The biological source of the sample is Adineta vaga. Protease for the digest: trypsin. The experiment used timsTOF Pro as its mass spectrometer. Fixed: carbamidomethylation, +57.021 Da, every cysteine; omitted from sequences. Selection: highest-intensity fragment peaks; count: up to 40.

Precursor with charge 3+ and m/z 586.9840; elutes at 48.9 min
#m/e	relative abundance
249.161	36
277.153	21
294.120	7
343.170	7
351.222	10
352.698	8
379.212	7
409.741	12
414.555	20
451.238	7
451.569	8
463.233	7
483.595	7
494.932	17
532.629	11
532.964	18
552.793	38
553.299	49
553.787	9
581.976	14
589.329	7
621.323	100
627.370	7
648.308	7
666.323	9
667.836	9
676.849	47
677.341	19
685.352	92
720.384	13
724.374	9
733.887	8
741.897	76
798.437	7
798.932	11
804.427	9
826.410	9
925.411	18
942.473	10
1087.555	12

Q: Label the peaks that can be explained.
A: y(5)²⁺ 352.70, y(9)²⁺ 552.79, y(10)²⁺ +H 621.32, y(11)²⁺ +Q 685.35, y(12)²⁺ +I 741.90, y(12)³⁺ 494.93, y(13)²⁺ +L 798.44, y(13)³⁺ 532.63, b(2) +YL 277.15, b(8) 942.47, b(11)²⁺ +IFE 666.32, y(9)-NH3 1087.56, y(11)-NH3²⁺ 676.85, b(8)-NH3²⁺ 463.23, a(2) 249.16, y(13)³⁺ M+1 532.96, y(9)²⁺ M+1 553.30, y(13)²⁺ M+1 798.93

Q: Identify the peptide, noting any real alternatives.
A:
- YLIQHATDIFERPR [99%]